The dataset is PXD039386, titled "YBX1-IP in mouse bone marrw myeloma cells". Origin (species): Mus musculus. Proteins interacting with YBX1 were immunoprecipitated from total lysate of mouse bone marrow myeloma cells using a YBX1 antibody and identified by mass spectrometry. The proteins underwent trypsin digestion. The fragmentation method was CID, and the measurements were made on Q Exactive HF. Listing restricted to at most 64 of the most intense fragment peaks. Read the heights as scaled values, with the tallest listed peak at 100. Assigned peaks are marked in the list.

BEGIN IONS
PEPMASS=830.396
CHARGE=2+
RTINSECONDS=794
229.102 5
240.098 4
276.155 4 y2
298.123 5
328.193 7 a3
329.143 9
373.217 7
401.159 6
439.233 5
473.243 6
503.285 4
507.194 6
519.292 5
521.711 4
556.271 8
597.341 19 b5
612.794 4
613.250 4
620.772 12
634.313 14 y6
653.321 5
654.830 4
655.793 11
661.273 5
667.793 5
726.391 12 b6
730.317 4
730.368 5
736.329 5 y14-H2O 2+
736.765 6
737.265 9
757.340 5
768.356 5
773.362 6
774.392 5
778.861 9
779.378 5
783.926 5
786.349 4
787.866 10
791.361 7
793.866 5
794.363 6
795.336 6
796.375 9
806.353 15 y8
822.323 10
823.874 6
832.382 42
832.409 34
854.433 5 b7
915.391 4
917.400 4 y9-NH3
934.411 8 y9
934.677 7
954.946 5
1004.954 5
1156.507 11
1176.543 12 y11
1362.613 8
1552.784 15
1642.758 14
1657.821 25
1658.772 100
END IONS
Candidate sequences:
#1 [Carbamidomethyl]-LQGQLEQGDDTAAEK: 35%